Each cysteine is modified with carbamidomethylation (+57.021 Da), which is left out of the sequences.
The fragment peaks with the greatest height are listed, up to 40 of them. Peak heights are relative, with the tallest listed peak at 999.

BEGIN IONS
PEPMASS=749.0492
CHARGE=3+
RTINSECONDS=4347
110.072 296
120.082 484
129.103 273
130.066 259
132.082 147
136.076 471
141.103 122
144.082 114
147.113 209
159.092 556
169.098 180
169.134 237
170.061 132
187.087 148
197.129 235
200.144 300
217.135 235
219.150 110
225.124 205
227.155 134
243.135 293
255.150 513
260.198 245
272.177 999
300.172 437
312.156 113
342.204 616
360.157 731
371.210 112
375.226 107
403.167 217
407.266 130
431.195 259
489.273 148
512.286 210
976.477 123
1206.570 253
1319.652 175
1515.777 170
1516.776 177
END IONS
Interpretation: WLAPFDPVLTETDTFHLDK - near certain, 98%
Modified residues: none; Precursor error: +6.9 ppm; Explained intensity: 52%; Bond coverage: 9 of 18; Source protein: Serpin family A member 10 (SERPINA10, A0A5F5Q4D2); Position in protein: 274-292; Species: Equus caballus; Order not shown by the fragments: W1-L2, P4-D6, P7-V8, T10-E11, T12-F15, L17-D18
Marked peaks: {"y(1)+": 147.113, "y(3)+": 375.226, "y(4)+": 512.286, "y(8)+": 976.477, "y(10)+": 1206.570, "y(11)+": 1319.652, "y(13)+": 1515.777, "b(2)+": 300.172, "b(3)+": 371.210, "y(1)-H2O+": 129.103, "a(2)+": 272.177, "DPV internal": 312.156, "PFD internal": 360.157, "APFD internal": 431.195, "imm. H": 110.072, "imm. F": 120.082, "imm. W": 159.092, "y(13)+ isotope": 1516.776}

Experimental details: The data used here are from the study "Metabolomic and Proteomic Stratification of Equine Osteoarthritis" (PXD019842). Origin (species): Equus caballus. Conditions of this sample: material: synovial fluid; extract: ProteoMiner depleted. The proteins were cleaved with trypsin. Data acquired on Q Exactive.